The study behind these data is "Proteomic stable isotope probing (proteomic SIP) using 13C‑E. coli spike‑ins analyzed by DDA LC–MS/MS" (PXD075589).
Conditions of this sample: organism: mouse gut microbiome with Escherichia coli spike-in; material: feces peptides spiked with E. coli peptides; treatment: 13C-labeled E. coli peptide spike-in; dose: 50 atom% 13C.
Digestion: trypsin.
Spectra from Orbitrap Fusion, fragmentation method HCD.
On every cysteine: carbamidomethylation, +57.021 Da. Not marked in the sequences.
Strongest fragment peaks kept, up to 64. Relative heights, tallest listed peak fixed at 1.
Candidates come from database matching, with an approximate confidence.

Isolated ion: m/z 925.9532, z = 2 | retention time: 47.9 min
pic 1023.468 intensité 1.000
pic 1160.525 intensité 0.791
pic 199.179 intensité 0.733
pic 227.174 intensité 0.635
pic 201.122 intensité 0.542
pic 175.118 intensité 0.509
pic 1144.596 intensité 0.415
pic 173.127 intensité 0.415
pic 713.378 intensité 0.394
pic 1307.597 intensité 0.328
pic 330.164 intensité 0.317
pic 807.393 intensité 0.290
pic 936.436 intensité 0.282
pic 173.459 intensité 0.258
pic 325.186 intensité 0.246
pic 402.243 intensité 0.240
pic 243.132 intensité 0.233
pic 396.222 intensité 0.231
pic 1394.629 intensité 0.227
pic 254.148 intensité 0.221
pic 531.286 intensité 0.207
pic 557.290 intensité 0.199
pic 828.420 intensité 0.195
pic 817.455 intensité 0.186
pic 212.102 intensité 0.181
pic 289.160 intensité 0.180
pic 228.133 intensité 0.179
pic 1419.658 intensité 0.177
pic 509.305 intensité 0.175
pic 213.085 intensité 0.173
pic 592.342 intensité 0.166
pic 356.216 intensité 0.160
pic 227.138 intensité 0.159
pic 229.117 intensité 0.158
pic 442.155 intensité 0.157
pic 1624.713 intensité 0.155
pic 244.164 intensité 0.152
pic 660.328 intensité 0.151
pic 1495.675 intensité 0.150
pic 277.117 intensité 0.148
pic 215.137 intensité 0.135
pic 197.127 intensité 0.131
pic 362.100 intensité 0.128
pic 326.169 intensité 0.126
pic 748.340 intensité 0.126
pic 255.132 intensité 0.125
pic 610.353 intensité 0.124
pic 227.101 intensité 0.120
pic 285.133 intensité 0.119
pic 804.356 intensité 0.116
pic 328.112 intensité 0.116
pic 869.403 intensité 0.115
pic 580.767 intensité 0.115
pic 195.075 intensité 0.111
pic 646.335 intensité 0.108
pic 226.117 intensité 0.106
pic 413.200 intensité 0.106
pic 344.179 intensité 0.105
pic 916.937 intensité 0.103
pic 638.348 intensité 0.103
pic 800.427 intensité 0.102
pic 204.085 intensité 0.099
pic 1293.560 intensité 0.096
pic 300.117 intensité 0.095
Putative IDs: {"ILETSFHSEFEEINR": "99%"}
Chemical formula: C82H123N21O28
Theoretical neutral mass: 1849.8846 Da
Bond coverage: 14 of 14
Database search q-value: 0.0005
Observed mass: 1849.892 Da
Cleavage: one end was not made by the enzyme
What each peak is: {"y1": 175.118, "y2": 289.160, "y3": 402.243, "y4": 531.286, "y5": 660.328, "y6": 807.393, "y7": 936.436, "y8": 1023.468, "y9": 1160.525, "y9^2+": 580.767, "y10": 1307.597, "y11": 1394.629, "y12": 1495.675, "y12^2+": 748.340, "y13": 1624.713, "y14^2+": 869.403, "b2": 227.174, "b3": 356.216, "b7": 828.420, "a2": 199.179, "a7": 800.427, "parent-H2O^2+": 916.937, "int LE-CO": 215.137, "int IN": 228.133, "int LE": 243.132, "int EF": 277.117, "int FH": 285.133, "int LET-H2O": 326.169, "int LET": 344.179}